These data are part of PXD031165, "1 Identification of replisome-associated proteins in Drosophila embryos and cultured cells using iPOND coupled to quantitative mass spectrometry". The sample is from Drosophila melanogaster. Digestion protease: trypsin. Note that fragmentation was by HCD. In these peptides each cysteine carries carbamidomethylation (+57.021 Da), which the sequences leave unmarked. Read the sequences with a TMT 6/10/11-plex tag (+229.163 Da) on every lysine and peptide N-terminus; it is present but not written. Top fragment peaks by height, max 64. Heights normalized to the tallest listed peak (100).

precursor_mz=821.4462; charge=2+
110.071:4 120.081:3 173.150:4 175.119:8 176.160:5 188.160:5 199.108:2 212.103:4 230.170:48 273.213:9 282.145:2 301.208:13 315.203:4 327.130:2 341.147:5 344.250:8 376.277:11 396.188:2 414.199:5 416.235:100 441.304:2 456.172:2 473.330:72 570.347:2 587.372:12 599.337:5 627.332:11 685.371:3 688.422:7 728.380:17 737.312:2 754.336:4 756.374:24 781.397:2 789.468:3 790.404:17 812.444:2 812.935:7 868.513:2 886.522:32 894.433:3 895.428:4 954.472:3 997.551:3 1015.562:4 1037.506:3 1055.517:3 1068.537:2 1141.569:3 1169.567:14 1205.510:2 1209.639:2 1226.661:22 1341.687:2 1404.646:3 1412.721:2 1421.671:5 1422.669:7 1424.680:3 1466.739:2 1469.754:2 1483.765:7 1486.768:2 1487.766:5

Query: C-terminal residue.
K = lysine.

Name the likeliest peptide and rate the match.
ADPNEPTTNPK, near certain, 99%

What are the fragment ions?
b2 = 416.235; y2 = 473.330; whole tag = 230.170; y6 = 886.522; b5 = 756.374; y9 = 1226.661; a5 = 728.380; b9 = 1169.567; b1 = 301.208; y3 = 587.372; y1 = 376.277; b4 = 627.332; a1 = 273.213; y4 = 688.422; prec-NH3++ = 812.935; int PNE = 341.147; a4 = 599.337; int PTTN = 414.199; int PN = 212.103; y7 = 1015.562; b8 = 1055.517; b8-H2O = 1037.506; b7 = 954.472; a9 = 1141.569; y7-H2O = 997.551; y5 = 789.468; int DPN = 327.130; y9-NH3 = 1209.639; y3-NH3 = 570.347; prec-H2O++ = 812.444; int DPNE = 456.172; int PT = 199.108; y10 = 1341.687; y6-H2O = 868.513

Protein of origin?
RE18748p (Mterf4, Q8SXK0), residues 213 to 223.

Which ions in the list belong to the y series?
y1, y2, y3, y4, y5, y6, y7, y9 and y10.